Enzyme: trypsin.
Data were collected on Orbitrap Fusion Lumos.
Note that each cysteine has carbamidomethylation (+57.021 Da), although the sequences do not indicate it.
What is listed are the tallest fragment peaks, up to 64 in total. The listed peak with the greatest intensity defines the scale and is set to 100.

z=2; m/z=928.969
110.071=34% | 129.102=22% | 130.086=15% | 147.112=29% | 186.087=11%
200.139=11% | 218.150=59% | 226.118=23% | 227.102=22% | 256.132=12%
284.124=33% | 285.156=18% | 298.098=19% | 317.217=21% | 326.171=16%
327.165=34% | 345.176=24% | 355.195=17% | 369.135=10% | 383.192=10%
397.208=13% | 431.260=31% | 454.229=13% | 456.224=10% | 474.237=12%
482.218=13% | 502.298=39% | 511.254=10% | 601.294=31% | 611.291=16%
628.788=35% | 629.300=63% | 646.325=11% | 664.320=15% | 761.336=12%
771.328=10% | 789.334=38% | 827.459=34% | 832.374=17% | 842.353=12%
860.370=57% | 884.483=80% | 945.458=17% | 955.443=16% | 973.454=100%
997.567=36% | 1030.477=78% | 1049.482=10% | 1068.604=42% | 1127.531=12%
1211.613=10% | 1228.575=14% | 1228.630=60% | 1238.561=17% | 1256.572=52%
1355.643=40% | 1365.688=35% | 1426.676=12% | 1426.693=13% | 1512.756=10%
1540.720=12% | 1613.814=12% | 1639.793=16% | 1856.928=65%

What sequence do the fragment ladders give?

Precursor m/z 928.969, charge 2+, neutral mass 1855.923 Da.

The y series goes from the C-terminus, and its starting value is water plus a proton (19.018):
y1 147.112: +128.094 = K
y2 218.150: +71.038 = A
y3 317.217: +99.067 = V
y4 431.260: +114.043 = N
y5 502.298: +71.038 = A
y ion 827.459: +325.161 = residues left unassigned
y ion 884.483: +57.024 = G
y ion 997.567: +113.084 = L/I
y ion 1068.604: +71.037 = A
y ion 1228.630: +160.026 = C(+57.02)
y ion 1365.688: +137.058 = H
y ion 1512.756: +147.068 = F
y ion 1613.814: +101.058 = T
The whole peptide (MH+) lies 243.12 above the last y ion, matching a gap consistent with D + K, or G + W, or R + S

Take a proton (1.007) as the start and read the b series from the N-terminus:
b ion 345.176: +344.169 = residues left unassigned
b ion 629.300: +284.124 = a gap consistent with F + H
b ion 789.334: +160.034 = C(+57.02)
b ion 860.370: +71.036 = A
b ion 973.454: +113.084 = L/I
b ion 1030.477: +57.023 = G
b ion 1127.531: +97.054 = P
b ion 1256.572: +129.041 = E
b ion 1355.643: +99.071 = V
b ion 1426.676: +71.033 = A
b ion 1540.720: +114.044 = N
b ion 1639.793: +99.073 = V
MH+ minus water minus the last b ion: 199.13 = a gap consistent with A + K

These singly charged ions give only part of the sequence: [243.12]TFHCALGPEVANVAK. L = Leu or Ile.

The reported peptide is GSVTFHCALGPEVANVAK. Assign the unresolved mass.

243.12 Da is GSV, whose residues add up to 243.122.
Peptide mass: 1855.925 Da (calculated).

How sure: near certain
Matched peaks: 110.071 immonium H, 129.102 y_1-H2O, 130.086 y_1-NH3, 147.112 y_1, 186.087 internal-AN, 200.139 y_2-H2O, 218.150 y_2, 226.118 b_3-H2O, 227.102 internal-PE, 284.124 internal-GPE, 285.156 internal-VAN, 298.098 internal-HC, 317.217 y_3, 326.171 internal-PEV, 327.165 b_4-H2O, 345.176 b_4, 369.135 internal-HCA, 383.192 internal-GPEV, 397.208 internal-LGPE, 431.260 y_4, 474.237 b_5-H2O, 482.218 internal-HCAL, 502.298 y_5, 511.254 internal-PEVAN, 611.291 b_6-H2O, 628.788 b_12 2+, 629.300 b_6, 761.336 a_7, 771.328 b_7-H2O, 789.334 b_7, 827.459 y_8, 832.374 a_8, 842.353 b_8-H2O, 860.370 b_8, 884.483 y_9, 945.458 a_9, 955.443 b_9-H2O, 973.454 b_9, 997.567 y_10, 1030.477 b_10, 1068.604 y_11, 1127.531 b_11, 1211.613 y_12-NH3, 1228.575 a_12, 1228.630 y_12, 1238.561 b_12-H2O, 1256.572 b_12, 1355.643 b_13, 1365.688 y_13, 1426.676 b_14, 1512.756 y_14, 1540.720 b_15, 1613.814 y_15, 1639.793 b_16, 1856.928 parent